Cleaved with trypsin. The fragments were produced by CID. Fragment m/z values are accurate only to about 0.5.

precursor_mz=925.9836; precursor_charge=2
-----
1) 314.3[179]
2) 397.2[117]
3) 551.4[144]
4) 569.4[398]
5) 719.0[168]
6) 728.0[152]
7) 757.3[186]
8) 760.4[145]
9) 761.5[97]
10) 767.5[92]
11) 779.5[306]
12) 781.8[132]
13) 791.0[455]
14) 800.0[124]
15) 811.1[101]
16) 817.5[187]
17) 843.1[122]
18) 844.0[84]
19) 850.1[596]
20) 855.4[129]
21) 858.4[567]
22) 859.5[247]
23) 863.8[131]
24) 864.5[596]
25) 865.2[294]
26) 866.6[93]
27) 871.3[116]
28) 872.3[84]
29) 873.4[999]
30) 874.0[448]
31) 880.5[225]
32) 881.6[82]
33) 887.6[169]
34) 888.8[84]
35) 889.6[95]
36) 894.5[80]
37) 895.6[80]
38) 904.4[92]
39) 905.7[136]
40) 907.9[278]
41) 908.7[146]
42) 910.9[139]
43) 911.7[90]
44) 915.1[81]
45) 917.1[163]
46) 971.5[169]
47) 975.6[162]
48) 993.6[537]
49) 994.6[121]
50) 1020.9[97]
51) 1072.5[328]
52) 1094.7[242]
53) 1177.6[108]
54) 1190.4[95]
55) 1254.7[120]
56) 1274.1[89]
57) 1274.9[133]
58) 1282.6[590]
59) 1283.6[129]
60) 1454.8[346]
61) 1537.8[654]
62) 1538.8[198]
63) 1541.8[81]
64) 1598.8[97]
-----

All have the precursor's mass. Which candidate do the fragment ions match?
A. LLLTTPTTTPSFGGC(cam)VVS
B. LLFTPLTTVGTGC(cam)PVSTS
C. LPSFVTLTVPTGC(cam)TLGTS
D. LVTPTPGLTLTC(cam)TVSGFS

Option D. Counting the matched b and y ions gives 1 for A, 2 for B, 1 for C and 15 for D.

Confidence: 98%
Explained peaks: y15 (1537.8) | y8 (858.4) | b10 (993.6) | b14 (1454.8) | y10 (1072.5) | b8 (779.5) | y8 13C (859.5) | b11 (1094.7) | b9 (880.5) | y15 13C (1538.8) | y7 (757.3) | b3 (314.3) | y9 (971.5) | precursor-H2O++ (917.1) | b10-H2O (975.6) | b10 13C (994.6) | b12 (1254.7) | y4 (397.2) | b16 (1598.8) | b9 13C (881.6) | b15 (1541.8)